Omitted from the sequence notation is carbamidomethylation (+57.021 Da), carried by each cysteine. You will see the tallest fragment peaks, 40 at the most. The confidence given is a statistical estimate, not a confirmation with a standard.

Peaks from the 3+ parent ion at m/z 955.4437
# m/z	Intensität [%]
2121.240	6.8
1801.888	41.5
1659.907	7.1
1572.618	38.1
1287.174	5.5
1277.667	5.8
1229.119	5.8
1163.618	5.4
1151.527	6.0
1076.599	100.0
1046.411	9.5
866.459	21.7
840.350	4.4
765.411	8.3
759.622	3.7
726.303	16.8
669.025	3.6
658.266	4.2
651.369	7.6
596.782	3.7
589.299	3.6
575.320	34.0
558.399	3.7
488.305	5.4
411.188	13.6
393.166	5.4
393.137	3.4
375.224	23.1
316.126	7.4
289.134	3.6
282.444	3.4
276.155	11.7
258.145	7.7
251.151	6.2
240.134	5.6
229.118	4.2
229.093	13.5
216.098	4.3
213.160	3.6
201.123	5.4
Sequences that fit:
  NNSCSLSWNPPTDNGGSPITNYIVEK	0.90
Calculated monoisotopic mass: 2863.3083 Da
Error: +0.3 ppm
Matched intensity: 65%
Backbone bonds with an ion: 12 of 25
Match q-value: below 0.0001
Order taken from the database: C4-N9, P10-N14, P18-I19, E25-K26
Marked peaks:
201.123 internal SL
213.160 internal IV
216.098 internal TN
229.093 b2+
229.118 internal VE
258.145 y2-H2O+
276.155 y2+
316.126 b3+
375.224 y3+
411.188 internal PPTD
488.305 y4+
589.299 internal PITNY
651.369 y5+
658.266 b6-H2O+
765.411 y6+
866.459 y7+
1046.411 b9-NH3+
1076.599 y9+
1163.618 y10+
1277.667 y12+
1801.888 y17+

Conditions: This one is from Schistosoma mansoni. The sample was digested using trypsin.